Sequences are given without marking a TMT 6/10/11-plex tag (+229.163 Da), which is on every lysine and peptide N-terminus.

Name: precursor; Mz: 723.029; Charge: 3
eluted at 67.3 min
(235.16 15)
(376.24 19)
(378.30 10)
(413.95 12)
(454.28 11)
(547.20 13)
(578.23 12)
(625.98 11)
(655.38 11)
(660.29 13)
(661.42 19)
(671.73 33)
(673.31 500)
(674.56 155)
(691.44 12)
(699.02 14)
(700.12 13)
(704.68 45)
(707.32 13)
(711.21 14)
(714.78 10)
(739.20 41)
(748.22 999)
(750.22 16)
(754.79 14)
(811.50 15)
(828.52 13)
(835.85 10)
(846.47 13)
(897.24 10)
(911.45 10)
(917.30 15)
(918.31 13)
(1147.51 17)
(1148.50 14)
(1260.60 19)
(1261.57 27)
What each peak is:
y9 1147.51
y10 1260.60
y12^2 748.22
b5 673.31
y9+i 1148.50
Best hit: GSAIDPHLDDAWLWGER
Estimated confidence: 0.99
Elemental formula: C95[13C]4H144N25[15N]O29
Theoretical neutral mass: 2166.0697 Da
Explained intensity: 70%
Bond coverage: 3 of 16
Protein: Alpha-ketoglutarate-dependent dioxygenase alkB homolog 4 (ALKBH4, Q9NXW9)
Residues: 163-179
Observed mass: 2166.065 Da

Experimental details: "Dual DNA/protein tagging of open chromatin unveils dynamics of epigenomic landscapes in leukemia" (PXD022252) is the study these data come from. Taxonomy: Homo sapiens. Experimental condition: material: nuclear lysate; extract: streptavidin enrichment of biotin-tagged chromatin proteins. Digestion protease: trypsin. Run on LTQ Orbitrap, fragmented with CID. Fragments were measured at unit resolution, so match them within 0.5 m/z.